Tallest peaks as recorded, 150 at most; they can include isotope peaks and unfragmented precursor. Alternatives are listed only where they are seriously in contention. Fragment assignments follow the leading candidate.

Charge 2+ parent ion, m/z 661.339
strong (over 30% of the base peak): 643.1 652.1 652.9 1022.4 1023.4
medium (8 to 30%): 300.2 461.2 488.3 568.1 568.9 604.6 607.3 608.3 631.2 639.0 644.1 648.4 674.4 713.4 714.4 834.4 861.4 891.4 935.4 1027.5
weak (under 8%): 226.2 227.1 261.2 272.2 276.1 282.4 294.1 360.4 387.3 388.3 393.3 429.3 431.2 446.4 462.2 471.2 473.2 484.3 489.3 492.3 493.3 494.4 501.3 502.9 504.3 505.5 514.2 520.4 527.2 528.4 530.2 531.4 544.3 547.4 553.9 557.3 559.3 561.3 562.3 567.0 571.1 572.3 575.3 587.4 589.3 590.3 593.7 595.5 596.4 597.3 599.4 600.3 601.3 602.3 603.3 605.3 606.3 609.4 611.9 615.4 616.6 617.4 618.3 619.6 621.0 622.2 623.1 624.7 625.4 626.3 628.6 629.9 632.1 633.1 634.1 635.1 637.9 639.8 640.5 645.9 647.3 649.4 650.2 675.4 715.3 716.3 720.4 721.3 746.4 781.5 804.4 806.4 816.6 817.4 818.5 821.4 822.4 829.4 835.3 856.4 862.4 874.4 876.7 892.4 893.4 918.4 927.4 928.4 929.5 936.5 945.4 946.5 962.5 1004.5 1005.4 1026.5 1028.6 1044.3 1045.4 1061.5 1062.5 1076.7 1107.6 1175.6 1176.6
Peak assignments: y2 = 261.2 | a2 = 272.2 | b2 = 300.2 | y4 = 431.2 | a4 = 473.2 | y5 = 488.3 | y5 isotope = 489.3 | b4 = 501.3 | b5-NH3 = 631.2 | b5-NH3 isotope = 632.1 | b5 = 648.4 | b5 isotope = 649.4 | p-H2O²⁺ = 652.1 | y6 = 674.4 | y6 isotope = 675.4 | b6-NH3 = 817.4 | b6-NH3 isotope = 818.5 | b6 = 834.4 | b6 isotope = 835.3 | b7-NH3 = 874.4 | b7 = 891.4 | y8-NH3 = 918.4 | y8 = 935.4 | y8 isotope = 936.5 | b8 = 962.5 | y9-H2O = 1004.5 | y9 = 1022.4 | y9 isotope = 1023.4 | b9 = 1061.5 | b9 isotope = 1062.5 | b10 = 1175.6
Candidate peptides:
1) LWSNFWGAVNK	0.99
Mods: none
Monoisotopic mass: 1320.6615 Da
Intensity explained: 41%
Neutral mass: 1320.663 Da

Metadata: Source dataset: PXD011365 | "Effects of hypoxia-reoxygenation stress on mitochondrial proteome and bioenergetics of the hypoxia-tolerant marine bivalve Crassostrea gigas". Organism of origin: Magallana gigas. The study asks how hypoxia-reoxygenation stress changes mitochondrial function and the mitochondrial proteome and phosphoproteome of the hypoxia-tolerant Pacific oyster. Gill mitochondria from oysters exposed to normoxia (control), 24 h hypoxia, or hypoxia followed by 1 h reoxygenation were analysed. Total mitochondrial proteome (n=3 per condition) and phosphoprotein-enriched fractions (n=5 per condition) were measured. Conditions of this sample: material: gill mitochondria; extract: phosphoprotein-enriched mitochondrial proteins. The peptides come from proteins digested with trypsin. For these spectra the fragmentation method was CID. Fragment tolerance: 0.5 m/z.